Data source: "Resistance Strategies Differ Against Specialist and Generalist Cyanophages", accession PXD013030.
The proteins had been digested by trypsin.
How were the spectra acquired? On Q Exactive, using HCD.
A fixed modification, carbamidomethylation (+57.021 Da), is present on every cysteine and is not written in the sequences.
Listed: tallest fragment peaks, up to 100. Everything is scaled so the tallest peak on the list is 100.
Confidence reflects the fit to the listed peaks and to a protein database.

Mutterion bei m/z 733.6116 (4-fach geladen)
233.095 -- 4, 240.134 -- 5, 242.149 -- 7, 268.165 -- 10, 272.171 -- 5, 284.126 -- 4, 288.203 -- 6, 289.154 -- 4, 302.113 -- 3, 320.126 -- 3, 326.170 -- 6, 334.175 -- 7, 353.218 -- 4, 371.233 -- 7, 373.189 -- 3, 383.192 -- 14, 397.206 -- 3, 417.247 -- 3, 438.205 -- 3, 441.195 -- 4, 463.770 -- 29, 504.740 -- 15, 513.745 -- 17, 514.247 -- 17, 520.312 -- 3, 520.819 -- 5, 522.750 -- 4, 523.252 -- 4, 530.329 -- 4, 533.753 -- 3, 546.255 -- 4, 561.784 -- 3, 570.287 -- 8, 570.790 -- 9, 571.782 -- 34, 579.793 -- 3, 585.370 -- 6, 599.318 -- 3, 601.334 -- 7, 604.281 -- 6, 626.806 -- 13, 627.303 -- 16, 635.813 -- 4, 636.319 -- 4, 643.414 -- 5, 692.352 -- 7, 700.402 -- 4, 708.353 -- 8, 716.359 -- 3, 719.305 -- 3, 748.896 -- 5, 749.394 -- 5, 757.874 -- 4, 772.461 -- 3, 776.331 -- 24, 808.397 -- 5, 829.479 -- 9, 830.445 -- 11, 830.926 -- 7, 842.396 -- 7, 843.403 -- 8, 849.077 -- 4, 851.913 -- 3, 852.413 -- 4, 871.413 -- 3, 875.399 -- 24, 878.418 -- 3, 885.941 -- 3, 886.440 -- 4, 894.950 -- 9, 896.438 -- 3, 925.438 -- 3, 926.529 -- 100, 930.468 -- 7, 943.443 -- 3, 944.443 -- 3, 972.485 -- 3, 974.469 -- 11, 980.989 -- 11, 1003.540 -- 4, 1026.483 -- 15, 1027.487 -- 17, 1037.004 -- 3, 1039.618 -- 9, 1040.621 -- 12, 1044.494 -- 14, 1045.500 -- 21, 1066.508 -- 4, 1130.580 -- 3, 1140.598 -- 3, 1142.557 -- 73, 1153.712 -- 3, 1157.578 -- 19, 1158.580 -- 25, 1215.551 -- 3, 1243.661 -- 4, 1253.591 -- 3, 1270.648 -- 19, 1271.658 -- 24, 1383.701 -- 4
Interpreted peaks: 268.17 = PAV internal, 320.13 = STM internal, 326.17 = DPL internal, 334.18 = b3, 373.19 = MLQ internal, 383.19 = PAVD internal, 438.21 = y7^2, 441.20 = DPLD internal, 514.25 = y9-H2O^2, 523.25 = y9^2, 571.78 = y10^2, 601.33 = b6, 604.28 = y4, 626.81 = y11-H2O^2, 627.30 = y11-NH3^2, 635.81 = y11^2, 636.32 = y11^2 M+1, 692.35 = y12^2, 716.36 = b7, 719.31 = y5, 757.87 = y13^2, 776.33 = y6, 808.40 = y14^2, 843.40 = y15-NH3^2, 851.91 = y15^2, 852.41 = y15^2 M+1, 875.40 = y7, 974.47 = y8, 1027.49 = y9-H2O, 1045.50 = y9, 1142.56 = y10, 1253.59 = y11-NH3, 1383.70 = y12
First choice: GIYPAVDPLDSTSTMLQPAVVGDEHYR
Chance of being right: 99%
Mass error: +1.8 ppm; Explained intensity: 40%; Bonds covered: 15 of 26; Residues whose order the peaks leave open: G1-Y3, P4-V6, P8-T12, E24-R27
Probably co-isolated: VRVEDAGDTTLLPGELIELR/3 at m/z 732.73, with 288.20 = y2, 417.25 = y3, 530.33 = y4, 599.32 = b5, 643.41 = y5, 829.48 = y7, 842.40 = b8, 926.53 = y8, 943.44 = b9, 1039.62 = y9, 1044.49 = b10, 1157.58 = b11